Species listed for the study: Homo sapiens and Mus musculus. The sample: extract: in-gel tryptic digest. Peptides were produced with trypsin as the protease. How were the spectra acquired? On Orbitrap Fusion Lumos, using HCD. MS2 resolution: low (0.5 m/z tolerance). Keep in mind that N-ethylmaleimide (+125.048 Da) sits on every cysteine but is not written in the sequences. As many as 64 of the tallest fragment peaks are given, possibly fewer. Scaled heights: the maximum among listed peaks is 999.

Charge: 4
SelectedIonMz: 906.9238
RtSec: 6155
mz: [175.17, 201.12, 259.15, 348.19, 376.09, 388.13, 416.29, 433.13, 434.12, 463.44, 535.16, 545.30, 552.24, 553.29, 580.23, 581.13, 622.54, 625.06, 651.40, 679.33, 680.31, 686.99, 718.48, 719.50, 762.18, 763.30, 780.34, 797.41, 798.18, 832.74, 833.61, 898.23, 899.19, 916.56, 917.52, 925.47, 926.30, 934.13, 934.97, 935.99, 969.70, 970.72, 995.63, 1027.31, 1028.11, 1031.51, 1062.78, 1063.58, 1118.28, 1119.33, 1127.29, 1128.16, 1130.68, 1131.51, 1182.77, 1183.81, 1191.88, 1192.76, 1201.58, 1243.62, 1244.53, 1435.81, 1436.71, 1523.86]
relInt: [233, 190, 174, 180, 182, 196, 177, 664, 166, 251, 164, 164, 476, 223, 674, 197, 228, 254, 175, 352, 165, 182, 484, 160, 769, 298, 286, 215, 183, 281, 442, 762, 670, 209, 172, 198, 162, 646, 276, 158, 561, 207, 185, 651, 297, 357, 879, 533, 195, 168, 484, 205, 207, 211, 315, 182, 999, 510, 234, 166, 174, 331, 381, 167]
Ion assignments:
y1	175.17
y3	416.29
y4	545.30
y8	916.56
y9	1031.51
y10	1130.68
y11	1201.58
y13	1435.81
y13²⁺	718.48
y15²⁺	797.41
y17²⁺	898.23
y18²⁺	934.13
y19²⁺	969.70
y20²⁺	1027.31
y21²⁺	1062.78
y22²⁺	1127.29
y23²⁺	1191.88
b2	376.09
b3	433.13
b4	580.23
b5	679.33
b6	780.34
b10	1243.62
b11²⁺	686.99
y22-H2O²⁺	1118.28
a1	201.12
a2	348.19
a4	552.24
b3 isotope	434.12
b4 isotope	581.13
b5 isotope	680.31
Hits:
1) CFGFVTYSNVEEADAAMAASPHAVDGNTVELKR 0.99
Modified residues: only the fixed ones | Chemical formula: C157H238N42O53S2 | Monoisotopic mass: 3623.6661 Da | Matched intensity: 57% | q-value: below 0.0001